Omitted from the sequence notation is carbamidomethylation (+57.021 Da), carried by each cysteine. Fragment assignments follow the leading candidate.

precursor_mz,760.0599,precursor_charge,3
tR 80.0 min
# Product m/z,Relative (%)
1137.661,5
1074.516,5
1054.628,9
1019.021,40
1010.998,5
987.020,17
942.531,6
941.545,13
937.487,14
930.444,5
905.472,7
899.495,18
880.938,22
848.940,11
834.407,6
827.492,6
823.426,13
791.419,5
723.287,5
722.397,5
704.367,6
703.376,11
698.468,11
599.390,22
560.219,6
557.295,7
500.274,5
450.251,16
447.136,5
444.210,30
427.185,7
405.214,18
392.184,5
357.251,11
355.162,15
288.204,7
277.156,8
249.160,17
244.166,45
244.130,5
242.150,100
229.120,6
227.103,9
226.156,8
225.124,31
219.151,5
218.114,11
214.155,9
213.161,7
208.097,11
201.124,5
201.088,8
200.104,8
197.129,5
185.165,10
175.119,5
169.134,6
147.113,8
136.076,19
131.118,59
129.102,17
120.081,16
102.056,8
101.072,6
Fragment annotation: 147.113 y1; 244.166 y2; 357.251 y3; 599.390 y6; 698.468 y7; 827.492 y8; 941.545 y9; 1054.628 y10; 722.397 y13(2+); 823.426 y15(2+); 880.938 y16(2+); 937.487 y17(2+); 1019.021 y18(2+); 242.150 b2; 405.214 b3; 129.102 y1-18; 226.156 y2-18; 1137.661 y11-64; 848.940 y16-64(2+); 987.020 y18-64(2+); 225.124 b2-17; 214.155 a2; 201.124 int LD-28; 229.120 int LD; 249.160 int YL-28; 277.156 int YL; 392.184 int YLD; 447.136 int DSDE; 101.072 immonium Q; 102.056 immonium E; 136.076 immonium Y
Rank 1: LQYLDSDELM[+15.9949]LNEVGGKLPK (confident, 99%)
Modified residues: oxidation on M10
Elemental formula: C100H164N24O34S
Calculated monoisotopic mass: 2277.1562 Da
Backbone bonds with an ion: 13 of 19
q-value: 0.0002

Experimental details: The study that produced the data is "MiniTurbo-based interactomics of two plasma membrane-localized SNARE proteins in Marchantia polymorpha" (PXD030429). Sample organism: Marchantia polymorpha. Protein cleavage by trypsin. Spectra from Q Exactive, fragmentation method HCD.